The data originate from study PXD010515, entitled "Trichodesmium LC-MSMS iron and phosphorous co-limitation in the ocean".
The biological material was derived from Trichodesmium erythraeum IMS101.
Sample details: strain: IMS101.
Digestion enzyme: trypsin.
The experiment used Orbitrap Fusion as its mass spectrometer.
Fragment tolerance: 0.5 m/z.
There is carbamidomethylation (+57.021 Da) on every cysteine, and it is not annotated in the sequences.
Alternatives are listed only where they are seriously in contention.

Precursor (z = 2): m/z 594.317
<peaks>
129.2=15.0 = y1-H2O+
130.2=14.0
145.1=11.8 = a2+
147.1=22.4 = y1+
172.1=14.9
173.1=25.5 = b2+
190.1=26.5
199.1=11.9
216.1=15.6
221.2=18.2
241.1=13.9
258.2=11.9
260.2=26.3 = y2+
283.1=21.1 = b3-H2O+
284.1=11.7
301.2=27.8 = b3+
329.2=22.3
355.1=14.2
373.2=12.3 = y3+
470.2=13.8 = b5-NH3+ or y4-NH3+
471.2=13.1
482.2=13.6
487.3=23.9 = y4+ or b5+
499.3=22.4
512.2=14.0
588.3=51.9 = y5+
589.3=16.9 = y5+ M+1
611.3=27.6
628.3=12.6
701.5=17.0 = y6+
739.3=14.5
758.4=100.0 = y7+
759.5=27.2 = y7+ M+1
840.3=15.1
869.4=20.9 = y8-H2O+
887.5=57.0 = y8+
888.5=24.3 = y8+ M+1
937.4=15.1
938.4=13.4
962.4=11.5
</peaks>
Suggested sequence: DGQEGLTNILK
Assignment confidence: confident
Other candidates: none close
Calculated mass: 1186.6194 Da; Backbone bonds with an ion: 8 of 10; Order not fixed by the main ion series: D1-G2, T7-N8